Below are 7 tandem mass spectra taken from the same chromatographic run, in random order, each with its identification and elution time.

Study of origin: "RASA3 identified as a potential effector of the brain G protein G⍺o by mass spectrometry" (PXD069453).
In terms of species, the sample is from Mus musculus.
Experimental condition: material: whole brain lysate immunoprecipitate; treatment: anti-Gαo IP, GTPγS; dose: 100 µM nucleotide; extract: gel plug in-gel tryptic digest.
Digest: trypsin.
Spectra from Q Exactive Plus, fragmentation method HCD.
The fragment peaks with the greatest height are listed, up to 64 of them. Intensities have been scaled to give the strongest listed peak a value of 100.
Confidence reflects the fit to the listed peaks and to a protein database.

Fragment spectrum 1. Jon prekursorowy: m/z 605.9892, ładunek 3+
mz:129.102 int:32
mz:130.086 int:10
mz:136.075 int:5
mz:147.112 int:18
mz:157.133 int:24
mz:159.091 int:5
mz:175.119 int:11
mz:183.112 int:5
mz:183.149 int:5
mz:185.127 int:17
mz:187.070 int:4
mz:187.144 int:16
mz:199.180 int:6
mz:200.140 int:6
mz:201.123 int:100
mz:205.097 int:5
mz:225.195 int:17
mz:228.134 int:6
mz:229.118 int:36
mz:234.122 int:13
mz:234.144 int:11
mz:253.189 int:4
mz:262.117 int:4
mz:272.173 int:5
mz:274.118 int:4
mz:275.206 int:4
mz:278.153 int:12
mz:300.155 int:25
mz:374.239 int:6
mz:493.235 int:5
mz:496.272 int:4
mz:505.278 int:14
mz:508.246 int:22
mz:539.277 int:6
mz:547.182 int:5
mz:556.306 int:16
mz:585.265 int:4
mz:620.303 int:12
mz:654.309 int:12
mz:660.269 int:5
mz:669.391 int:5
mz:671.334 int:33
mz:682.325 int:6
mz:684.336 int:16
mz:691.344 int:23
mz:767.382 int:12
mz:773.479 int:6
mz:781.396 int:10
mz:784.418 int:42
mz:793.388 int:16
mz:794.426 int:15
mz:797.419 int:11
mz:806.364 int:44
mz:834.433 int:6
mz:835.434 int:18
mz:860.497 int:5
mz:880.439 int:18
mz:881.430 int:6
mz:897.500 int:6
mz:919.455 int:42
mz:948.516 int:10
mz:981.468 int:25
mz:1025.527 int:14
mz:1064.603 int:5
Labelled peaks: 129.102 [y1-H2O]; 130.086 [y1-NH3]; 147.112 [y1]; 187.070 [internal-DA]; 200.140 [internal-KA]; 201.123 [a2]; 228.134 [internal-NL]; 229.118 [b2]; 300.155 [internal-LDA]; 374.239 [y3]; 505.278 [y4]; 539.277 [b5-H2O]; 620.303 [y5]; 654.309 [b6-NH3]; 671.334 [b6]; 691.344 [y6]; 767.382 [b7-NH3]; 784.418 [b7]; 794.426 [y14 2+]; 806.364 [y7]; 835.434 [b15 2+]; 897.500 [b8]; 919.455 [y8]
Match: DLKAENLLLDADMNIK
Est. probability: 98%
Recorded at 136.3 min

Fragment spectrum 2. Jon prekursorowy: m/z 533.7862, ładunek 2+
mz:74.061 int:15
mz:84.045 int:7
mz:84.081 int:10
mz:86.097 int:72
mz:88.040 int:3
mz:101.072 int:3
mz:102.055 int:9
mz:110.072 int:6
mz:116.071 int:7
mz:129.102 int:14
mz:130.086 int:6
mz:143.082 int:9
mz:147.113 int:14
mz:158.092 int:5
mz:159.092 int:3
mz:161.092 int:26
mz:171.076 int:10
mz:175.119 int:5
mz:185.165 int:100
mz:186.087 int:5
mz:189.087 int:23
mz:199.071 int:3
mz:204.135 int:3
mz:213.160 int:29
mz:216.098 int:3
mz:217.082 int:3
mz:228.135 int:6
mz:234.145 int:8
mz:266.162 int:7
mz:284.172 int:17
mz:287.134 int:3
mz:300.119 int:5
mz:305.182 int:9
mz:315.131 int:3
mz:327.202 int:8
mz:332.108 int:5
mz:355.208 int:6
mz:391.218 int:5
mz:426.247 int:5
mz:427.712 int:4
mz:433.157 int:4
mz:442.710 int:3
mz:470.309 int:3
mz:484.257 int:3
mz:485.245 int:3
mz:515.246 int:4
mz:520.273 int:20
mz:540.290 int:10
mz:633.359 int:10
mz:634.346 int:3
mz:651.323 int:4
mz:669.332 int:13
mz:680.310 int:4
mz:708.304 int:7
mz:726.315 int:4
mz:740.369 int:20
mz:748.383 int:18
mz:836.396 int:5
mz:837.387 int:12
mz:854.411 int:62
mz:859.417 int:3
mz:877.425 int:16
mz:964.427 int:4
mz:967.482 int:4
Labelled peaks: 84.045 [imm. E-H2O]; 84.081 [imm. K-NH3]; 86.097 [imm. L/I]; 102.055 [imm. E]; 110.072 [imm. H]; 129.102 [y1-H2O]; 130.086 [y1-NH3]; 143.082 [internal-AA]; 147.113 [y1]; 158.092 [internal-NA-CO]; 185.165 [a2]; 186.087 [internal-NA]; 213.160 [b2]; 228.135 [internal-IN]; 266.162 [y2-H2O]; 284.172 [y2]; 315.131 [internal-NAE]; 327.202 [b3]; 355.208 [y3]; 426.247 [y4]; 427.712 [y8 2+]; 484.257 [y9 2+]; 540.290 [y5]; 651.323 [y6-H2O]; 669.332 [y6]; 740.369 [y7]; 836.396 [y8-H2O]; 837.387 [y8-NH3]; 854.411 [y8]
Match: VINAENAAHK
Est. probability: 99%
Recorded at 25.3 min

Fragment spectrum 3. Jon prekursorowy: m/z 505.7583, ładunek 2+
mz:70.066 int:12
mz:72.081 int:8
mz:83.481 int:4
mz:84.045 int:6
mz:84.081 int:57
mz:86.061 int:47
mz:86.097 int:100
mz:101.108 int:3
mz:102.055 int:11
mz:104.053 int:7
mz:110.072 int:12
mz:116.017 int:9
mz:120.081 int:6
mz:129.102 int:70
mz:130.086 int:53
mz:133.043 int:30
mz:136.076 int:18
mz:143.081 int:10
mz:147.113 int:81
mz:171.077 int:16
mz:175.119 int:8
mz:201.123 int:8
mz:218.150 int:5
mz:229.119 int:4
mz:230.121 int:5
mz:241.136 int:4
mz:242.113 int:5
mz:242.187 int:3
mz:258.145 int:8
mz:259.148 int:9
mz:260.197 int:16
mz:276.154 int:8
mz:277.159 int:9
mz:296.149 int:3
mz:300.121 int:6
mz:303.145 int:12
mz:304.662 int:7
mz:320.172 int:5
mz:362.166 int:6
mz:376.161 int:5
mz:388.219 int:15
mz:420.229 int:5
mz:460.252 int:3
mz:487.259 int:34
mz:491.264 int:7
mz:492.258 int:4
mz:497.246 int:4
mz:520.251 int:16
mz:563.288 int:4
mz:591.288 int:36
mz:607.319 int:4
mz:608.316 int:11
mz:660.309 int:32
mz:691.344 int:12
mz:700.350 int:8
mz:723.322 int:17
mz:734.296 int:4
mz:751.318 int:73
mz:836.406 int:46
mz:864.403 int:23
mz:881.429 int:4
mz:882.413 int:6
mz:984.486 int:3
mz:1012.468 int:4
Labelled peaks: 84.045 [imm. E-H2O]; 84.081 [imm. K-NH3]; 86.097 [imm. L/I]; 101.108 [imm. K]; 102.055 [imm. E]; 129.102 [y1-H2O]; 130.086 [y1-NH3]; 133.043 [imm. C(cam)]; 136.076 [imm. Y]; 147.113 [y1]; 242.187 [y2-H2O]; 260.197 [y2]; 296.149 [b5 2+]; 303.145 [b2-NH3]; 320.172 [b2]; 376.161 [b6 2+]; 420.229 [y3]; 491.264 [y4]; 492.258 [a4]; 497.246 [parent-NH3 2+]; 520.251 [b4]; 591.288 [b5]; 691.344 [y6]; 723.322 [a6]; 734.296 [b6-NH3]; 751.318 [b6]; 836.406 [a7]; 864.403 [b7]
Match: YRAEAC(cam)IK
Est. probability: 99%
Recorded at 32.0 min

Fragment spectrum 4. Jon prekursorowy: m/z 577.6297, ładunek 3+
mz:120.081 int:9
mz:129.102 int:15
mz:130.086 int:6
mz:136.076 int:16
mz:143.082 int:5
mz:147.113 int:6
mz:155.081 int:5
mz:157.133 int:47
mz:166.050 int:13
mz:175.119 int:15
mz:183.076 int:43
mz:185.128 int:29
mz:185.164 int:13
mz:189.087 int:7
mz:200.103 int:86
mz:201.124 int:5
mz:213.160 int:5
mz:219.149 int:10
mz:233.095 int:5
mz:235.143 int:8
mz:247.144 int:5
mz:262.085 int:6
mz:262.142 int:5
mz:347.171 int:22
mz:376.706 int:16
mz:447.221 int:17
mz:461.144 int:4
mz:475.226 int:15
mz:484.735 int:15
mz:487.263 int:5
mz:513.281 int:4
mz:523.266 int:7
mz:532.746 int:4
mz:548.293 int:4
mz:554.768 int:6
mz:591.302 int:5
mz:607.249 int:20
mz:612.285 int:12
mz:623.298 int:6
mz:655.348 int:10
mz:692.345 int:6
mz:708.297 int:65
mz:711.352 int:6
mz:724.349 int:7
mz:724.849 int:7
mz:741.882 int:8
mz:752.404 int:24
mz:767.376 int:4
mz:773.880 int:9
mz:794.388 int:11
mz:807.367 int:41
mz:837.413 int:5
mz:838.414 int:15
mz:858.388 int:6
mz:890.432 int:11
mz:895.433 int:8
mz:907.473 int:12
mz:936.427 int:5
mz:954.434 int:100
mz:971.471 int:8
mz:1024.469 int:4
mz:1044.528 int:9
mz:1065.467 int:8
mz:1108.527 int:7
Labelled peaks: 157.133 [a2]; 175.119 [y1]; 185.128 [b2]; 347.171 [y6-H2O 2+]; 475.226 [y4]; 554.768 [y9 2+]; 591.302 [y10-CH4SO 2+]; 612.285 [y5]; 623.298 [y10 2+]; 692.345 [y12-CH4SO 2+]; 711.352 [y6]; 724.349 [y12 2+]; 724.849 [y12 2+ isotope]; 741.882 [y13-CH4SO 2+]; 773.880 [y13 2+]; 794.388 [y7-CH4SO]; 858.388 [y7]; 907.473 [y8-CH4SO]; 971.471 [y8]; 1044.528 [y9-CH4SO]; 1108.527 [y9]
Match: ALVTTHHLM(ox)VHGNER
Est. probability: 99%
Recorded at 39.1 min

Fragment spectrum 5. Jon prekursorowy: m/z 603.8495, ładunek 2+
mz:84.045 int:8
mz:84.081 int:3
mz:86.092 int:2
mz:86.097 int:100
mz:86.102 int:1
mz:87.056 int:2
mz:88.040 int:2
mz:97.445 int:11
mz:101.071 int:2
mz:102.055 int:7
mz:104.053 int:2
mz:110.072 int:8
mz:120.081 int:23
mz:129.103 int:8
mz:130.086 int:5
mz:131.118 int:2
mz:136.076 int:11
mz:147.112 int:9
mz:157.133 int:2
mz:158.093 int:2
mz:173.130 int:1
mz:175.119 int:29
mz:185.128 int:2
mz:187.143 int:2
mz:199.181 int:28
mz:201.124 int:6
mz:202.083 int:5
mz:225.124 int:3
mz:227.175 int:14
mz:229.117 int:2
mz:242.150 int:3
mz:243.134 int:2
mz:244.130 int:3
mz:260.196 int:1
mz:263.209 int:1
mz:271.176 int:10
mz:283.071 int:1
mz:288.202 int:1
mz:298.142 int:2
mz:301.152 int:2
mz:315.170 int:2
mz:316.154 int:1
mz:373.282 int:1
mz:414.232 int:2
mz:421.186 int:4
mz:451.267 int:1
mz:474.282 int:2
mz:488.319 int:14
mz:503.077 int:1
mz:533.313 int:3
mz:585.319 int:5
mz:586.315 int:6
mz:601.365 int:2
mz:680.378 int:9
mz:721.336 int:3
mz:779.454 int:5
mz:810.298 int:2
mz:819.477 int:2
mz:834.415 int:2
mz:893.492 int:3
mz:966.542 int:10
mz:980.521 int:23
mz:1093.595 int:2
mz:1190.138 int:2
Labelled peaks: 84.081 [imm. K-NH3]; 86.097 [imm. L/I]; 87.056 [imm. N]; 120.081 [imm. F]; 129.103 [y1-H2O]; 130.086 [y1-NH3]; 147.112 [y1]; 173.130 [internal-LS-CO]; 199.181 [a2]; 201.124 [internal-LS]; 202.083 [internal-SN]; 227.175 [b2]; 260.196 [y2]; 301.152 [internal-SNV]; 373.282 [y3]; 414.232 [internal-LSNV]; 421.186 [internal-FC(cam)L]; 533.313 [y4]; 680.378 [y5]; 834.415 [b7]; 893.492 [y7]; 980.521 [y8]; 1093.595 [y9]
Match: ILSNVFC(cam)LIK
Est. probability: 99%
Recorded at 148.1 min

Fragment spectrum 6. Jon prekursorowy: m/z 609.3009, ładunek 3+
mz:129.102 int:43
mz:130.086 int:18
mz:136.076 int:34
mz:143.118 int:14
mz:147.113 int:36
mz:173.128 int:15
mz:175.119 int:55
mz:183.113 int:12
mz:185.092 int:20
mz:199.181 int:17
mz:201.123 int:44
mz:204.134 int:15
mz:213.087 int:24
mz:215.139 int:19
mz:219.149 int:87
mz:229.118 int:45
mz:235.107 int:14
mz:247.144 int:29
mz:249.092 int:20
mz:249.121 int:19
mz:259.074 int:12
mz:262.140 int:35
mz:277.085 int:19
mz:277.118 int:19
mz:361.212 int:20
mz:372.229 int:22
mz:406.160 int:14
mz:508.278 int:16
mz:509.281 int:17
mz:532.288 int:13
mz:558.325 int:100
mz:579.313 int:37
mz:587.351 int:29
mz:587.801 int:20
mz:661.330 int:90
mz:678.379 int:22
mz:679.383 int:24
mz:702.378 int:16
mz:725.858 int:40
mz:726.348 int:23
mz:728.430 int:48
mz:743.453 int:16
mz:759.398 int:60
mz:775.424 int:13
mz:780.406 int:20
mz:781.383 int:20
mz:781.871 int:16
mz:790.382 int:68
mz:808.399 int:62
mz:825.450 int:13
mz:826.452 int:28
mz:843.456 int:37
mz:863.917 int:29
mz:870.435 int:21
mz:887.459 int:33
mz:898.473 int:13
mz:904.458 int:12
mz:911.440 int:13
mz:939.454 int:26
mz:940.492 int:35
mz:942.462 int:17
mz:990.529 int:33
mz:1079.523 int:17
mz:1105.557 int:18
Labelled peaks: 175.119 [y1]; 219.149 [a2]; 247.144 [b2]; 372.229 [y6 2+]; 406.160 [internal-FEE]; 587.801 [y10 2+]; 661.330 [y11 2+]; 725.858 [y12 2+]; 743.453 [y6]; 781.383 [y13-H2O 2+]; 781.871 [y13-NH3 2+]; 790.382 [y13 2+]; 863.917 [y14 2+]; 898.473 [y8-NH3]
Match: VFEEFMQGDAEVLRR
Est. probability: 99%
Looks chimeric with: LDFDGLPSGIGK (2+, m/z 609.82): 147.113 [y1]; 204.134 [y2]; 229.118 [b2]; 558.325 [y6]; 728.430 [y8]; 843.456 [y9]; 990.529 [y10]; 1105.557 [y11]
Recorded at 116.9 min

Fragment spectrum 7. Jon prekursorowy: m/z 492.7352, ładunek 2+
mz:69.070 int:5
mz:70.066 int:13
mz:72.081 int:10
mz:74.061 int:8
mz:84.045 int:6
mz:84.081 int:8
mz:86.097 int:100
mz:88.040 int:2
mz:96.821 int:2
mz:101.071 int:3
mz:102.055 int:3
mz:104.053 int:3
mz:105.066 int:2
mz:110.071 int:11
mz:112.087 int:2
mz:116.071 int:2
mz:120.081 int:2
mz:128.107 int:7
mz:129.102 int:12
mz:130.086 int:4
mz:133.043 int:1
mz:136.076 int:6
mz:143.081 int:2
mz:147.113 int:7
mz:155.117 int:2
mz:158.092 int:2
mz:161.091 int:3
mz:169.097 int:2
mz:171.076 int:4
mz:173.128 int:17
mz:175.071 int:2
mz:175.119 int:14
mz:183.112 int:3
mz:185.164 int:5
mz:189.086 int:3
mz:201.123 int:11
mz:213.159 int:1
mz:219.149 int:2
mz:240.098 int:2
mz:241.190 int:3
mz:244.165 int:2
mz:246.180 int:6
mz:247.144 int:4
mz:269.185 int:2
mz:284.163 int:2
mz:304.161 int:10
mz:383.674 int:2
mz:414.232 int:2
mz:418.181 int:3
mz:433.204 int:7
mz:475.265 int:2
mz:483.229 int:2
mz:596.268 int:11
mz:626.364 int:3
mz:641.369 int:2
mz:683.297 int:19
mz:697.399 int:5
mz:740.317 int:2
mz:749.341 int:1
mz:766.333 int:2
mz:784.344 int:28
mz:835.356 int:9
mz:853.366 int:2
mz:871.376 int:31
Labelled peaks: 74.061 [imm. T]; 84.045 [imm. E-H2O]; 86.097 [imm. L/I]; 102.055 [imm. E]; 112.087 [imm. R-NH3]; 136.076 [imm. Y]; 158.092 [y1-NH3]; 161.091 [internal-ST-CO]; 171.076 [internal-ST-H2O]; 173.128 [a2]; 175.119 [y1]; 183.112 [b2-H2O]; 189.086 [internal-ST]; 201.123 [b2]; 284.163 [b3-H2O]; 304.161 [y2]; 383.674 [y6-H2O 2+]; 433.204 [y3]; 596.268 [y4]; 683.297 [y5]; 766.333 [y6-H2O]; 784.344 [y6]; 853.366 [y7-H2O]; 871.376 [y7]
Match: ISTSYEER
Est. probability: 99%
Recorded at 35.3 min